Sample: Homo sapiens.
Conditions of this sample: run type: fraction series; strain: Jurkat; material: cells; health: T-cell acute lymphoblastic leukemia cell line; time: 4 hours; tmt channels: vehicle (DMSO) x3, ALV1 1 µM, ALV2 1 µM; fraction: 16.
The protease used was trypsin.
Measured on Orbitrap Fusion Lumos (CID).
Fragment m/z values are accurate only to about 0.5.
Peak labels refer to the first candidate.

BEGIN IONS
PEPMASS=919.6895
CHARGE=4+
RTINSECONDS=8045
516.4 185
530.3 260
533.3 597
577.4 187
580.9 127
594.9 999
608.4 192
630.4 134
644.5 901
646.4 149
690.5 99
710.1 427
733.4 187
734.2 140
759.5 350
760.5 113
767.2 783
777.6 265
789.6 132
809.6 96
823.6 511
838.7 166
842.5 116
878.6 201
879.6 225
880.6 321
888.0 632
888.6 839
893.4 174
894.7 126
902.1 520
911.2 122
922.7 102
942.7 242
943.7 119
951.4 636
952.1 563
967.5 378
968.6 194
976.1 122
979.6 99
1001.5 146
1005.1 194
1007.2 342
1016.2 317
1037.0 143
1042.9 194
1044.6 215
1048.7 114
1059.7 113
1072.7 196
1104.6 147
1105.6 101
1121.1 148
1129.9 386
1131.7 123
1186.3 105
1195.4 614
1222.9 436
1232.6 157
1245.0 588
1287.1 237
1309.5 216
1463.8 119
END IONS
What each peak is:
- 533.3: y4
- 646.4: y5 +L
- 733.4: y6 +S
- 880.6: y7 +F
- 967.5: y8 +S
- 1104.6: y9 +H
- 1232.6: y10 +Q
- 838.7: y14(2+)
- 951.4: y16(2+) +PE
- 1016.2: y17(2+) +E
- 1072.7: y18(2+) +L
- 1129.9: y19(2+) +N
- 1195.4: y20(2+) +M
- 1245.0: y21(2+) +V
- 1309.5: y22(2+) +E
- 530.3: b3 +(tmt)-VSN
- 759.5: b5 +TQ
- 922.7: b6 +Y
- 1059.7: b7 +H
- 594.9: b8(2+) +E
- 644.5: b9(2+) +V
- 710.1: b10(2+) +M
- 767.2: b11(2+) +N
- 823.6: b12(2+) +L
- 888.0: b13(2+) +E
- 1222.9: b19(2+)
- 760.5: b5+i
- 968.6: y8+i
- 1105.6: y9+i
Sequence: (tmt)-VSNTQYHEVMNLEPENTLDQHSFSLPTC(cam)R - near certain, 99%
Modifications: a TMT 6/10/11-plex tag on the N-terminus and carbamidomethylation on C28 | Chemical formula: C154[13C]4H244N43[15N]O53S2 | Monoisotopic mass: 3674.7296 Da | Mass error: -0.2 ppm | Matched intensity: 61% | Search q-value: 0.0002 | Protein match: Centromere/kinetochore protein zw10 homolog (ZW10, O43264) | Taxon: Homo sapiens | Order not shown by the fragments: V1-N3, T4-Q5, P14-E15, N16-D19, P26-R29